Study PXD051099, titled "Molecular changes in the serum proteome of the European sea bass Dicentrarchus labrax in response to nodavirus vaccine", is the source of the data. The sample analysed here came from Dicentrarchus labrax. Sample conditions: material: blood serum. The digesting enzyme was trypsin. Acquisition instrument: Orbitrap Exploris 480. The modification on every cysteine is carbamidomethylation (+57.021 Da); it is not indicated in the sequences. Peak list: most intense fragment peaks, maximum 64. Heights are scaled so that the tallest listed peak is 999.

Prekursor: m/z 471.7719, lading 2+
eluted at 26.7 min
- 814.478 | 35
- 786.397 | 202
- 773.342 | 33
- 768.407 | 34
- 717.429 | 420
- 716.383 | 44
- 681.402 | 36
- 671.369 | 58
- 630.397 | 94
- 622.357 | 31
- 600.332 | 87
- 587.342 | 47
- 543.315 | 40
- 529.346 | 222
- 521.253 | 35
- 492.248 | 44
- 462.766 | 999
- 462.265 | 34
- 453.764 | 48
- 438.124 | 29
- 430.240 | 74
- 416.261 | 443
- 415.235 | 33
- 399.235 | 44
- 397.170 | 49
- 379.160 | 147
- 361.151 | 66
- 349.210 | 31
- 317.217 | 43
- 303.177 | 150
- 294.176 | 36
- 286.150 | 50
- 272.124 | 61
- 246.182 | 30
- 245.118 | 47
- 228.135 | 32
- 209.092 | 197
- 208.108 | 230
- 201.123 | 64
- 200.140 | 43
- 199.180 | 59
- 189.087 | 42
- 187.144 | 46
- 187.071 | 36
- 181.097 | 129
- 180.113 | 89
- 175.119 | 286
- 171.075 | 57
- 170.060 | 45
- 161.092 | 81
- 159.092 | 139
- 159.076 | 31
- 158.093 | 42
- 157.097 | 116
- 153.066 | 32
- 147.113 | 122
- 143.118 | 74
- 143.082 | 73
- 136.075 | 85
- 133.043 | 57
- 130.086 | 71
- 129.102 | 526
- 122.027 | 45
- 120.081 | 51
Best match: QPSTILQR
Match probability: 99%
Next best: none
Mods: none
Bonds covered: 7 of 7
Order taken from the database: none
Peak labels: y1 = 175.12, y2 = 303.18, y3 = 416.26, y4 = 529.35, y5 = 630.40, y6 = 717.43, y7 = 814.48, y1-NH3 = 158.09, y2-NH3 = 286.15, y3-NH3 = 399.24, b2-H2O = 208.11, b2-NH3 = 209.09, b4-NH3 = 397.17, b6-H2O = 622.36, precursor-H2O(2+) = 462.77, int. ST-CO = 161.09, int. ST-H2O = 171.08, int. ST = 189.09
Probably co-isolated: GVDAGPEGLK [z=2] - y1 = 147.11, b2 = 157.10, b3 = 272.12, y3 = 317.22, y5 = 543.32, y6 = 600.33, y7 = 671.37, y8 = 786.40